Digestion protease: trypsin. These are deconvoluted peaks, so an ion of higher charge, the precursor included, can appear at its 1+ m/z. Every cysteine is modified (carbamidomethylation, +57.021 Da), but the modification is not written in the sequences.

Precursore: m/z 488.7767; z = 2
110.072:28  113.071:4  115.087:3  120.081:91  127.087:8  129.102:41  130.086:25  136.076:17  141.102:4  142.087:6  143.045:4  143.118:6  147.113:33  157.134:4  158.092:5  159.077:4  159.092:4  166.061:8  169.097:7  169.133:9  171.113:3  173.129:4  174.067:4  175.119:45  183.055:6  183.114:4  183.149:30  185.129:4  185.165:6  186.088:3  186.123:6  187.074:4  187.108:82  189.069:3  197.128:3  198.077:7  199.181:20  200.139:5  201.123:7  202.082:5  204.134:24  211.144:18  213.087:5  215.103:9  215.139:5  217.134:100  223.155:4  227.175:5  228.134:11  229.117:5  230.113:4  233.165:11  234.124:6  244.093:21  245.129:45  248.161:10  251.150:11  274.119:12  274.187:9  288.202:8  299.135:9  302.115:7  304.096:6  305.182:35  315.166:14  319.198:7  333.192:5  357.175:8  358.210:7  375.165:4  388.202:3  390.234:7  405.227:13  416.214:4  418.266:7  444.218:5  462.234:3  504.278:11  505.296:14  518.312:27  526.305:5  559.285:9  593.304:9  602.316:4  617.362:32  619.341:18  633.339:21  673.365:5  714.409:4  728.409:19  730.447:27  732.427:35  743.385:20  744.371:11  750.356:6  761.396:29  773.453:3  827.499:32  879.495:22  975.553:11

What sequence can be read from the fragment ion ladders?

A neutral mass of 975.539 Da follows from the precursor at m/z 488.7767 with charge 2+.

y ions: C-terminus first, starting mass water plus a proton (19.018):
y1 147.113: +128.095 = K
y2 204.134: +57.021 = G
y3 305.182: +101.048 = T
y4 418.266: +113.084 = L/I
y5 505.296: +87.030 = S
y6 619.341: +114.045 = N
y7 732.427: +113.086 = L/I
y8 879.495: +147.068 = F
What remains between the final y ion and the whole peptide (MH+)? 97.05 = P

b ladder as read from the N-terminus, with a proton (1.007) as the base:
b2 245.129: +244.122 = a gap that may be F + P, or L/I + M (this step gives no order)
b3 358.210: +113.081 = L/I
b5 559.285: +201.075 = a gap that may be N + S (this step gives no order)

Spectrum assigned to PFLNSLTGK (calc. 975.539 Da). The masses do not tell L from I, so that choice is not read from the ladders.

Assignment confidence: high
Matched peaks:
Imm-F: 120.081
y1-H2O: 129.102
y1-NH3: 130.086
y1: 147.113
internal TG: 159.077
y2-H2O: 186.123
y2-NH3: 187.108
internal LT-H2O: 197.128
internal LN-CO: 200.139
y4-NH3 2+: 201.123
internal NS: 202.082
y2: 204.134
internal LT: 215.139
a2: 217.134
internal LN: 228.134
b2: 245.129
y3: 305.182
internal LNS: 315.166
b3: 358.210
internal NSLT: 416.214
y4: 418.266
internal FLNS: 462.234
y5: 505.296
b5: 559.285
y6-NH3: 602.316
y6: 619.341
y7-H2O: 714.409
y7: 732.427
y8: 879.495